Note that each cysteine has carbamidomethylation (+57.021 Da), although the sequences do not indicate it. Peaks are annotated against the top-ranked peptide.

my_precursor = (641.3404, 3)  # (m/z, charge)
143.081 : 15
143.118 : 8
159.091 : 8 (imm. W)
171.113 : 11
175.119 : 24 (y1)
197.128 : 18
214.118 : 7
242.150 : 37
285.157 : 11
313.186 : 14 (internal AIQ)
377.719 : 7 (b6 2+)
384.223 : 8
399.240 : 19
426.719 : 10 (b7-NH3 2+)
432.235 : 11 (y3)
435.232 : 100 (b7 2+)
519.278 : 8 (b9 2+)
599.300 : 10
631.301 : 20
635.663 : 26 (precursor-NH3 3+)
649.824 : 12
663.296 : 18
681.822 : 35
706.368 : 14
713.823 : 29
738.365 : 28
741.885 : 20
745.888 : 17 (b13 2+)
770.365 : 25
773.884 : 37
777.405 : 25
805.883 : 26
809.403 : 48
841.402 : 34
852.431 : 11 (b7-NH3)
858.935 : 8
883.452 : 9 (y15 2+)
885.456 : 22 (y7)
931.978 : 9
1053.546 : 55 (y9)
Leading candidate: RAIQERDPAPVQEWAR, 90%
Modifications: none
Molecular formula: C83H132N28O25
Calculated monoisotopic mass: 1920.9918 Da
Bonds covered: 6 of 15
Residues the ladder does not order: A2-R6, P8-A9, P10-E13, W14-A15

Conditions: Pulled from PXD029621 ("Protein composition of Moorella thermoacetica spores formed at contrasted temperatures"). The sample is from Moorella thermoacetica ATCC 39073. Sample details: strain: ATCC 39073; material: spores; treatment: sporulation at 55 °C; medium: meat liver agar; extract: total spore protein extract. Proteins were cut into peptides with trypsin. Acquisition details: instrument Exactive Plus, fragmentation HCD.